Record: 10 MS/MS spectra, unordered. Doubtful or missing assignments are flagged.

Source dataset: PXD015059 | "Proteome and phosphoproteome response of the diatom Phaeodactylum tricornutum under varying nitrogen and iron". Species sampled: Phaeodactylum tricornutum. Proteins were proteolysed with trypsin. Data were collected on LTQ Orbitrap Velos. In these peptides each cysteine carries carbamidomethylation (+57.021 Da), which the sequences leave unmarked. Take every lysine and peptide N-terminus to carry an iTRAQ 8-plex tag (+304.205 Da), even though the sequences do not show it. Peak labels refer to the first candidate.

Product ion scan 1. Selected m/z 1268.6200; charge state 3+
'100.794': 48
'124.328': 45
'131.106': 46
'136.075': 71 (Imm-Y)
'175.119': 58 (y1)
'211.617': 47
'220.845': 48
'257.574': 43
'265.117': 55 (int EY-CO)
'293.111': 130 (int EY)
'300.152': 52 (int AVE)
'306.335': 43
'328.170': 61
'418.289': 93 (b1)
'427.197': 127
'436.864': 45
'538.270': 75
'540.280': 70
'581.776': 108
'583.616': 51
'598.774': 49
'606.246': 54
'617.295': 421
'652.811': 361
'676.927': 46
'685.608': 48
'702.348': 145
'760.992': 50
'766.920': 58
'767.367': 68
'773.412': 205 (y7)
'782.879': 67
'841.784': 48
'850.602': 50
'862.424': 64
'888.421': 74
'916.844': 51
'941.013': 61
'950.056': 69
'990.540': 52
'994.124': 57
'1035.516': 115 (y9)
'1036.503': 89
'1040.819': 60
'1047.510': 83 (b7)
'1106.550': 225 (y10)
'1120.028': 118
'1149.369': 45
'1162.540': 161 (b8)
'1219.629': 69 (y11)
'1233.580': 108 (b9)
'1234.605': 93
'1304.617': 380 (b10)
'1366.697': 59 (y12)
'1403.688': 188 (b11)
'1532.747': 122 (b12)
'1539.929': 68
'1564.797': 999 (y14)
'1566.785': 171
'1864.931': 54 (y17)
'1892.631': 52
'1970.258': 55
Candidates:
1. IDVDDNADAAVEYEISNVPTFIAFDGEEIVAR picked at isotope +2 [65%]
2. IDVDDNADAAVEYEISN(+0.98)VPTFIAFDGEEIVAR picked at isotope +1 [25%]
The extra dalton could be deamidation or an isotope peak.
Measured neutral mass: 3802.838 Da (M+2 peak)

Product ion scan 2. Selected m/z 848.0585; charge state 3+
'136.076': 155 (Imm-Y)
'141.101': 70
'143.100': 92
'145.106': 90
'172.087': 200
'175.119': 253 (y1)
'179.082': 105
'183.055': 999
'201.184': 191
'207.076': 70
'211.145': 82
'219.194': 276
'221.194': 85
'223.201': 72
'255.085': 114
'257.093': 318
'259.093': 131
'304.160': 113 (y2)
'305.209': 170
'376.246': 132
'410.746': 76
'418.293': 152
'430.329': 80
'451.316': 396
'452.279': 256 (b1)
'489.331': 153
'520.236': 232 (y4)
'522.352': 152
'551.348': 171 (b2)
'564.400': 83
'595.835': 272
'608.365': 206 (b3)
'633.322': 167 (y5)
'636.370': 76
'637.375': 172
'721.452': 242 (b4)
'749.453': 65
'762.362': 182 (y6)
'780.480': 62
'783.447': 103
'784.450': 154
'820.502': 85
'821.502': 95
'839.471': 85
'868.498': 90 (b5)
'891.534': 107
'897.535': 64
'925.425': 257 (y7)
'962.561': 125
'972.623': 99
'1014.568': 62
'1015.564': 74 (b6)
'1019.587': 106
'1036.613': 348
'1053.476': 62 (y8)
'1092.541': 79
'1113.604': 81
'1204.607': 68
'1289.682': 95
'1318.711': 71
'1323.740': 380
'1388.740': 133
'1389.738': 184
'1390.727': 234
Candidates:
1. FVGLM(+15.99)FDEDNQYELSEER picked at isotope +1 [45%]
2. FVGLM(+15.99)FDEDN(+0.98)QYELSEER [30%]
3. FVGLM(+15.99)FDEDNQ(+0.98)YELSEER [5%]
4. other [20%]
Measured neutral mass: 2541.154 Da (M+1 peak)

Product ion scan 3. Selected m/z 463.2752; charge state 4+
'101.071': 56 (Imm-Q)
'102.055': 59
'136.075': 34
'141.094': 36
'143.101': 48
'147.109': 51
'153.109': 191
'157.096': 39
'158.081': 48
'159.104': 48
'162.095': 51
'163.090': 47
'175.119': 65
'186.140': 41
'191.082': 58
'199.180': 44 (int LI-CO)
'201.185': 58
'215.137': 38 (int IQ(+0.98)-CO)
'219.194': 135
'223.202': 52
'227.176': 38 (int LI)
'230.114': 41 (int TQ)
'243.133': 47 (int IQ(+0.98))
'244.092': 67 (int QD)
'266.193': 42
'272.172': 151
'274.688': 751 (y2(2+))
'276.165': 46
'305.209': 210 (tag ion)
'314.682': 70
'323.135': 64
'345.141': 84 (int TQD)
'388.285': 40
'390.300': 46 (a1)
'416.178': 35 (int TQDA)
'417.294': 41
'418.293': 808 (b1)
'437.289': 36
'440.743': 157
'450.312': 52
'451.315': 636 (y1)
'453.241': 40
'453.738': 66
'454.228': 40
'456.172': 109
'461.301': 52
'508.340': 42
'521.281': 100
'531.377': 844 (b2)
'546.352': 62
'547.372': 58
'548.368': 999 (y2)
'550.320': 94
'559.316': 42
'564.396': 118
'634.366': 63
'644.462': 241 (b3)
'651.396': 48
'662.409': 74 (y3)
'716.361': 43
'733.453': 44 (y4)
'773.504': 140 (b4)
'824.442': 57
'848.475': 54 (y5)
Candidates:
1. LLIQ(+0.98)TQDANPK [90%]
2. LLIQTQ(+0.98)DANPK [5%]
Too few site-determining ions to place the modification firmly.
Theoretical neutral mass: 1849.0770 Da | Matched intensity: 65% | Measured neutral mass: 1849.072 Da | Residues whose order the peaks leave open: T5-Q6

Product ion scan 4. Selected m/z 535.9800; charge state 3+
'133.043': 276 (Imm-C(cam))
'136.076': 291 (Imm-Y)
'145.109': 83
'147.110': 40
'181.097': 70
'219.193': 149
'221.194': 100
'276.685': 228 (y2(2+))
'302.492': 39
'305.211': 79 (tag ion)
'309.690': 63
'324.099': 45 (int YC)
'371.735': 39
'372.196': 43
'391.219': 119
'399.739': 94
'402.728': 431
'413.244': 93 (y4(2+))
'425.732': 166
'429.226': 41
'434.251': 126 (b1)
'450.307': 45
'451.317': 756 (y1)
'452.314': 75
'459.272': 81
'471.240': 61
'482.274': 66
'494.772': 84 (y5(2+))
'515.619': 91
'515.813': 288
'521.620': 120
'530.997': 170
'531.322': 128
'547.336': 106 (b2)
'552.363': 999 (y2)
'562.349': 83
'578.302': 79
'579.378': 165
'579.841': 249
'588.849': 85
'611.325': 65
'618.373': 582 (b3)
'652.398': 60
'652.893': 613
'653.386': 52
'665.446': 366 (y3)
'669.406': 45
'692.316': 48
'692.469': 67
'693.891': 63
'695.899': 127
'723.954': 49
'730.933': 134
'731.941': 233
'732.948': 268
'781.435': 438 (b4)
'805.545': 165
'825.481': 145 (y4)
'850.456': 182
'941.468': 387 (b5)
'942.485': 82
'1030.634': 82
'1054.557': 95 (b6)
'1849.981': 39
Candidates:
1. Q(+0.98)IAYCITK [99%]
Theoretical neutral mass: 1604.9057 Da | Matched intensity: 47% | Measured neutral mass: 1604.918 Da | Residues whose order the peaks leave open: none

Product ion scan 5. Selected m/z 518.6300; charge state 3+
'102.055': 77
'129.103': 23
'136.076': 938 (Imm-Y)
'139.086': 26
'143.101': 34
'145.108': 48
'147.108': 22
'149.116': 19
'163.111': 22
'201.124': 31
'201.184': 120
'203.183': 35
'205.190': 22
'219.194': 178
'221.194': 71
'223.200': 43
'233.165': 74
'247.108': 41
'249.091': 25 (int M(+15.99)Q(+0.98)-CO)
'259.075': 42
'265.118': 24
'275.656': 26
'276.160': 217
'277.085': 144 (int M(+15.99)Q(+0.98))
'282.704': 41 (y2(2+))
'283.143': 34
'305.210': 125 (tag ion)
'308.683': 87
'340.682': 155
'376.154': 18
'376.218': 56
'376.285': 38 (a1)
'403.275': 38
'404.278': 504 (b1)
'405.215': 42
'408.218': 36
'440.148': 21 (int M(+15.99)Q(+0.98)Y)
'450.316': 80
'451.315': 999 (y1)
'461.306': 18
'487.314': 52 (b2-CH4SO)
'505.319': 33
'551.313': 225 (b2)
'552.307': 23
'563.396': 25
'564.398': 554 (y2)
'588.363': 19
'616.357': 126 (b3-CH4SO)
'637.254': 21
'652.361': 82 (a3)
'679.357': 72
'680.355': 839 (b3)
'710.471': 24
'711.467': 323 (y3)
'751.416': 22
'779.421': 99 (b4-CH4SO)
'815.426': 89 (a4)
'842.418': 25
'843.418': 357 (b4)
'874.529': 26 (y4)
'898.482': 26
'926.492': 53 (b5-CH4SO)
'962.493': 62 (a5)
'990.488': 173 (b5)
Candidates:
1. VM(+15.99)Q(+0.98)YFIK [99%]
Theoretical neutral mass: 1552.8785 Da | Matched intensity: 74% | Measured neutral mass: 1552.868 Da | Residues whose order the peaks leave open: none

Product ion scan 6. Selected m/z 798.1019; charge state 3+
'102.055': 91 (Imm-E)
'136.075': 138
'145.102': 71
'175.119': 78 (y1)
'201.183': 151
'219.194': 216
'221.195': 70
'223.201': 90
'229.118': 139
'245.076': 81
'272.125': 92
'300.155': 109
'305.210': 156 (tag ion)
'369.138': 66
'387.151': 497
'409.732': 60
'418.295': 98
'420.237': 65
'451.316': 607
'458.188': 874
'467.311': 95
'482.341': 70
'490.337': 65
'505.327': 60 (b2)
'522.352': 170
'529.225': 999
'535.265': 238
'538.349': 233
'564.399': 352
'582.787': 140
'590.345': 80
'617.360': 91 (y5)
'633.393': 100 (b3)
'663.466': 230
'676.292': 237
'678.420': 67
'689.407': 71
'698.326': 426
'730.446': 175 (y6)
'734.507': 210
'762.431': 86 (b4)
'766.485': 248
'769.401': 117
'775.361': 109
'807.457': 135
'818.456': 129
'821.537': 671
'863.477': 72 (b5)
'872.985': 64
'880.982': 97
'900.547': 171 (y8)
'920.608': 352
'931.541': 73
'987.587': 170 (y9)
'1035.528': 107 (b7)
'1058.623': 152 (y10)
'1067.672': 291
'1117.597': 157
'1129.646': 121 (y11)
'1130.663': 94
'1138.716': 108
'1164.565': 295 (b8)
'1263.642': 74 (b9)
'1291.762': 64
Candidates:
1. SLQETGN(+0.98)EVAASGILTDIIR [90%]
Theoretical neutral mass: 2391.2800 Da | Matched intensity: 17% | Measured neutral mass: 2391.284 Da | Residues whose order the peaks leave open: S1-L2, G6-N7, G13-I14, T16-I19

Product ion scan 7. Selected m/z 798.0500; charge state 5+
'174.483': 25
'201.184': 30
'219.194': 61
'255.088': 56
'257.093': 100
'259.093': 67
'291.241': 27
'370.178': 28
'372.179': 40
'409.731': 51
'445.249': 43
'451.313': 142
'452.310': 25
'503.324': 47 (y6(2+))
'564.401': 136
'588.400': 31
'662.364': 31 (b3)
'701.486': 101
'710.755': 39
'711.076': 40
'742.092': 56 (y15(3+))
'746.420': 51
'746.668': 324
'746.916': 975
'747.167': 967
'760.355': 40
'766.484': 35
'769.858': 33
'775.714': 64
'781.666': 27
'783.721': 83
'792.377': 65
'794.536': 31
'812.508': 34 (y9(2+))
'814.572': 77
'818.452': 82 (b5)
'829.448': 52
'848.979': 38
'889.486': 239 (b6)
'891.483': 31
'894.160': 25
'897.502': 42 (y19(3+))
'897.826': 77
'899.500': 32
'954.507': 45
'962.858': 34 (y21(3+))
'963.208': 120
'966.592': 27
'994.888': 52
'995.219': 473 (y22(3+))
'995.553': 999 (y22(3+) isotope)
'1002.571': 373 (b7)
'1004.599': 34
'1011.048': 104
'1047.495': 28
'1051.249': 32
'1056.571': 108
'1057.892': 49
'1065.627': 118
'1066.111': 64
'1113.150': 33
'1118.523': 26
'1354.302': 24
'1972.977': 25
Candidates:
1. EDLVGAIPPVGFFDPLGFADKADSPTLKR picked at isotope +1 [90%]
Theoretical neutral mass: 3984.2129 Da | Matched intensity: 33% | Measured neutral mass: 3985.214 Da (M+1 peak) | Residues whose order the peaks leave open: E1-L3, V4-G5, P9-V10, G11-D14, P15-D20, K21-D23, S24-R29

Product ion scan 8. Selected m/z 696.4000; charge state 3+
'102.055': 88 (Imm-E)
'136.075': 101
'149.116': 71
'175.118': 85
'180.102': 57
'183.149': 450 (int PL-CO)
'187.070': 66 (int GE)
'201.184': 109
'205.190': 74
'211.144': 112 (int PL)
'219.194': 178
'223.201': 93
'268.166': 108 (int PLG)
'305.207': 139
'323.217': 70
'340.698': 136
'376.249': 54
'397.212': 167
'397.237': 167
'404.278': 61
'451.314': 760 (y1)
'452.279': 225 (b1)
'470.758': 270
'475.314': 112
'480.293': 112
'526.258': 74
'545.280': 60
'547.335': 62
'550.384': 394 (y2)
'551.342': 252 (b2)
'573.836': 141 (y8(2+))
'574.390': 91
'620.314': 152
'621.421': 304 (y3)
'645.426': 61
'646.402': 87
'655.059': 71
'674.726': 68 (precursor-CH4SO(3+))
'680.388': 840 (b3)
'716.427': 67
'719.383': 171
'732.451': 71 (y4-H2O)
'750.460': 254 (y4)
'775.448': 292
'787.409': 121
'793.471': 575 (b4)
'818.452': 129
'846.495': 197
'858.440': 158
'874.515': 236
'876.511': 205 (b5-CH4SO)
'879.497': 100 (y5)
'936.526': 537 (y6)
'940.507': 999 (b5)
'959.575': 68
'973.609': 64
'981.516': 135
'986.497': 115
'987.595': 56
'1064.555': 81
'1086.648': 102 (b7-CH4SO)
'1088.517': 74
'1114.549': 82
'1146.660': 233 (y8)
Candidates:
1. FVEIM(+15.99)PLGEEAVK picked at isotope +1 [99%]
Theoretical neutral mass: 2085.1641 Da | Matched intensity: 59% | Measured neutral mass: 2086.178 Da (M+1 peak) | Residues whose order the peaks leave open: P6-L7

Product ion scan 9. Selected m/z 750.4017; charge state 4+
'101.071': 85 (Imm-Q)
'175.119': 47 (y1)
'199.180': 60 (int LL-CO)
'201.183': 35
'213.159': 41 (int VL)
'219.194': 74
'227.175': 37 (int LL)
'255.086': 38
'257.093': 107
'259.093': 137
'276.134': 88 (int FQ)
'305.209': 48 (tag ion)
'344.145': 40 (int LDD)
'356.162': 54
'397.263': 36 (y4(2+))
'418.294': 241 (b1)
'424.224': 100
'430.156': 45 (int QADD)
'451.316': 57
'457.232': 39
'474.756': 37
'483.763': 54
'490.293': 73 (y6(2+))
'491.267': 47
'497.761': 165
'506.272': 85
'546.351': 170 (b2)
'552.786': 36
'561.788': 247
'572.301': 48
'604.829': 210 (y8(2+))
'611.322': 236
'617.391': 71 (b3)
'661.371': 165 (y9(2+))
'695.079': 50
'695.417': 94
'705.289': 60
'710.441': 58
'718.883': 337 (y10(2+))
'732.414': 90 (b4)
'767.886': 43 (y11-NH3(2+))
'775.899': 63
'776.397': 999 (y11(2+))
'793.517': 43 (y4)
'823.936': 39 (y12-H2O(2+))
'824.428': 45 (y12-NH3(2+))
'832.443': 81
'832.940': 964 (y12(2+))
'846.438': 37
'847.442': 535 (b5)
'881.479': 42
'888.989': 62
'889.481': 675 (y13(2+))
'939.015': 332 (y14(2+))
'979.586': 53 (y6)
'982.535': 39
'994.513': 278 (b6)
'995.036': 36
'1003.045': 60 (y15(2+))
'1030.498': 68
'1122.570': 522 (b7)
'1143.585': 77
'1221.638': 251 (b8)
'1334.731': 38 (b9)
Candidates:
1. IQADDFQVLLDDINN(+0.98)ADVSKR [85%]
2. IQADDFQVLLDDIN(+0.98)NADVSKR [15%]
Too few site-determining ions to place the modification firmly.
Theoretical neutral mass: 2997.5869 Da | Matched intensity: 74% | Measured neutral mass: 2997.578 Da | Residues whose order the peaks leave open: N14-N15, A16-D17, V18-K20

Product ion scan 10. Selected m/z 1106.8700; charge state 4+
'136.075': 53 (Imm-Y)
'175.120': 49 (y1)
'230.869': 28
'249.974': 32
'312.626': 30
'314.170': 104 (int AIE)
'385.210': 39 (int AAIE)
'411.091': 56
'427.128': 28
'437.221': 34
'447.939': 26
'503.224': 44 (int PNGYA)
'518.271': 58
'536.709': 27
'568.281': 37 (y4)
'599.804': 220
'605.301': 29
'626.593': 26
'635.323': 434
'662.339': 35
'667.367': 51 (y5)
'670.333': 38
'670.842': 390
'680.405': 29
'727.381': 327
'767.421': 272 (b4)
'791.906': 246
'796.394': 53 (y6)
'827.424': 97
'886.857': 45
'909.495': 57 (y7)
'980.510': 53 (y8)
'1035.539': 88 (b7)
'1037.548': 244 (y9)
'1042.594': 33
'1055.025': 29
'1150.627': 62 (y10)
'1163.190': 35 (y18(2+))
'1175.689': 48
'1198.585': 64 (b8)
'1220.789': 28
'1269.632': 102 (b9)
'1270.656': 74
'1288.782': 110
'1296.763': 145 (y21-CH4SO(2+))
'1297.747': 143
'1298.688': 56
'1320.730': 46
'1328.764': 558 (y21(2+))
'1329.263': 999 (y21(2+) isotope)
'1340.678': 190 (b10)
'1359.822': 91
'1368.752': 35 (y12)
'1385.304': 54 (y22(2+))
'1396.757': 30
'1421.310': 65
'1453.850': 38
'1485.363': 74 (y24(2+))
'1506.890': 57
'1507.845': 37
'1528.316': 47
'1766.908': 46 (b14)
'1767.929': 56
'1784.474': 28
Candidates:
1. FSDIPNGYAAIEAIPYAGKLQLLAFIGALEVFVM(+15.99)R picked at isotope +2 [98%]
Theoretical neutral mass: 4421.4323 Da | Matched intensity: 52% | Measured neutral mass: 4423.451 Da (M+2 peak) | Residues whose order the peaks leave open: F1-I4, P5-G7, E12-A13, P15-A17, G18-L23, A24-F25, F32-M34